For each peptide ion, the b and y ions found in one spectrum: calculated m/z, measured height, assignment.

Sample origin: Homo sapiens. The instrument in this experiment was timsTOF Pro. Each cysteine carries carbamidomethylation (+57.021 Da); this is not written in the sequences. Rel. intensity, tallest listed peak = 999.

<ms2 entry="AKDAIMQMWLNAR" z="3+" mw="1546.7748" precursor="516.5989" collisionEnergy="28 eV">
<mz>630.328 473.283 659.362 889.427 918.461 790.403 758.387 499.287 1075.506 386.203</mz>
<height>999 757 757 405 309 301 289 280 242 176</height>
<label>"b6" "y4" "y5" "b8" "y7" "y6" "b7" "b5" "b9" "b4"</label>
</ms2>

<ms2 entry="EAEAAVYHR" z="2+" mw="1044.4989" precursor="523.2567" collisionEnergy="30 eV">
<mz>472.204 845.426 574.310 916.464 716.384 645.347</mz>
<height>999 659 565 553 515 182</height>
<label>"b5" "y7" "y4" "y8" "y6" "y5"</label>
</ms2>

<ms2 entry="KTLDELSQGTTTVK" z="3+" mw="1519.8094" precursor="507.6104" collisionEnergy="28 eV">
<mz>549.324 448.277 532.285 458.261 606.346 734.404 700.388 587.304 821.436</mz>
<height>999 839 814 747 428 353 319 285 252</height>
<label>"y5" "y4" "y10++" "b4" "y6" "y7" "b6" "b5" "y8"</label>
</ms2>

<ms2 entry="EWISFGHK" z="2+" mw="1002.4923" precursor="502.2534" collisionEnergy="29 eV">
<mz>575.294 429.213 341.193 688.378 488.262 874.457</mz>
<height>999 601 574 526 466 128</height>
<label>"y5" "b3" "y3" "y6" "y4" "y7"</label>
</ms2>

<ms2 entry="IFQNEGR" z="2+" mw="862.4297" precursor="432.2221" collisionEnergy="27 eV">
<mz>603.284 750.353 232.140 361.183 475.226</mz>
<height>999 482 300 258 190</height>
<label>"y5" "y6" "y2" "y3" "y4"</label>
</ms2>

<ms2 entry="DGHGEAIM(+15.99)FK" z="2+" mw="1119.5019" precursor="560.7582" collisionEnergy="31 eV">
<mz>567.216 367.136 496.179 625.338 974.404 441.217 310.115 554.301 680.300</mz>
<height>999 757 543 462 462 404 375 375 283</height>
<label>"b6" "b4" "b5" "y5" "b9" "y3" "b3" "y4" "b7"</label>
</ms2>

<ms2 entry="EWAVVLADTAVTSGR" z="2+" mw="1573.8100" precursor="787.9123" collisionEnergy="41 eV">
<mz>990.521 387.166 1089.590 486.235 877.437 590.326 1259.695 691.373 698.387 316.129 585.303 806.400 1188.658 519.289</mz>
<height>999 787 435 416 390 371 353 297 290 286 249 193 82 33</height>
<label>"y10" "b3" "y11" "b4" "y9" "y6" "y13" "y7" "b6" "b2" "b5" "y8" "y12" "y5"</label>
</ms2>

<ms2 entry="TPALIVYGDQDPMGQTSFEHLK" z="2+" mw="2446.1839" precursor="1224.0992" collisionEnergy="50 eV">
<mz>383.229 595.381 496.313 758.445 526.298 815.466 930.493 673.367 1046.526 1173.579 1274.620 989.505</mz>
<height>999 647 606 439 387 381 370 364 323 300 231 115</height>
<label>"b4" "b6" "b5" "b7" "y4" "b8" "b9" "y5" "y9" "b11" "y11" "y8"</label>
</ms2>

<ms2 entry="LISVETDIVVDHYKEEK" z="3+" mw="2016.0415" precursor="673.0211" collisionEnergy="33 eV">
<mz>533.293 687.849 573.793 1047.510 738.372 952.486 1374.690 802.894 948.442 833.415 852.428 643.366 895.944 276.155 758.393 696.356 1146.579 1259.663</mz>
<height>999 772 765 753 688 642 551 532 525 480 428 422 396 376 363 292 292 240</height>
<label>"y4" "y11++" "y9++" "y8" "y12++" "y16++" "y11" "y13++" "y7" "y6" "y14++" "b6" "y15++" "y2" "b7" "y5" "y9" "y10"</label>
</ms2>